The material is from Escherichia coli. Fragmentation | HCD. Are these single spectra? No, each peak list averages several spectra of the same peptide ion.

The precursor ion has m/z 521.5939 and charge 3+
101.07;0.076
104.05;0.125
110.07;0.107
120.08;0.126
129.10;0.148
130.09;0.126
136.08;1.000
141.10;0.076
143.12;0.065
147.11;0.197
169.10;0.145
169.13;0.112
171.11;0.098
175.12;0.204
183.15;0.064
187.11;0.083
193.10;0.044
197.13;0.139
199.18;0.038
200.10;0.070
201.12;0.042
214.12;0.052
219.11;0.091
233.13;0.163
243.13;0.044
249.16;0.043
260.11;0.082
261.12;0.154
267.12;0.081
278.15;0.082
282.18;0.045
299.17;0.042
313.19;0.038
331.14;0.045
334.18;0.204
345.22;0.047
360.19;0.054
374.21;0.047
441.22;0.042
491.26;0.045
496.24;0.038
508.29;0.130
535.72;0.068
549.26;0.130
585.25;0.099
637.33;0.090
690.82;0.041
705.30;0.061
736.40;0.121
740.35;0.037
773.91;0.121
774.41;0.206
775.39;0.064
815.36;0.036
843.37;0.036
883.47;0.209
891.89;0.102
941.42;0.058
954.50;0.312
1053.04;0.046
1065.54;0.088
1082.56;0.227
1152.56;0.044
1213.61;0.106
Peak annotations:
175.12 y1 +R
345.22 y3 +GI
508.29 y4 +Y
637.33 y5 +E
736.40 y6 +V
883.47 y7 +F
954.50 y8 +A
1082.56 y9 +Q
171.11 b2 +LG
334.18 b3 +Y
491.26 y4-17
360.19 y6-17^2+
1065.54 y9-17
143.12 a2
200.10 QA internal
219.11 AF internal
101.07 imm Q
104.05 imm M
120.08 imm F
136.08 imm Y
Best candidate: LGYM[Oxidation]QAFVEYGIR
Probability: 99%
Modifications: oxidation on M4
Calculated mass: 1561.7599 Da
Cleavages seen: 10 of 12
From protein: UTP--glucose-1-phosphate uridylyltransferase (galU, P0AEP3)
Residues: 270-282
Species: Escherichia coli
Residues the ladder does not order: L1-G2, G11-I12